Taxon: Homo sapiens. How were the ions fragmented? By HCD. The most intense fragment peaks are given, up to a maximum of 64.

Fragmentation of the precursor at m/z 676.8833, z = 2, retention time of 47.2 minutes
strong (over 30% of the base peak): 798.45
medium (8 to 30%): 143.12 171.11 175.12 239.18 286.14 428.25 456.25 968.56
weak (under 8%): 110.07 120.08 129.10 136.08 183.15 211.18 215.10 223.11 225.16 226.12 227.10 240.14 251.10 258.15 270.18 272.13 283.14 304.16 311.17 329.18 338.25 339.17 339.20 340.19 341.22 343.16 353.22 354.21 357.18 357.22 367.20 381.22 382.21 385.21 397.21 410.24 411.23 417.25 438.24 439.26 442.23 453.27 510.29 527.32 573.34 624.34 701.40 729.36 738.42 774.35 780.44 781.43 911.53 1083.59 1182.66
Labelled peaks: y1+ +R 175.12, y2+ +E 304.16, y3+ +L 417.25, y5+ +GV 573.34, y6+ +Q 701.40, y7+ +P 798.45, y8+ +I 911.53, y9+ +G 968.56, y10+ +D 1083.59, y11+ +V 1182.66, b2+ +VA 171.11, b3+ +V 270.18, b4+ +D 385.21, b5+ +G 442.23, y7-NH3+ 781.43, b4-H2O+ 367.20, a2+ 143.12, a4+ 357.22, internal-VD 215.10, internal-PQ 226.12, internal-VDG 272.13, internal-PQG 283.14, internal-AVD 286.14, internal-IPQ 339.20, internal-AVDG 343.16, internal-PQGV 382.21, internal-PQGVLE 624.34
Matches:
1. VAVDGIPQGVLER 99%
Modifications: none | Chemical formula: C59H101N17O19 | Calculated monoisotopic mass: 1351.7460 Da | Precursor mass error: +4.5 ppm | Bond coverage: 10 of 12 | Source protein: Beta-galactosidase (GLB1, P16278) | Species: Homo sapiens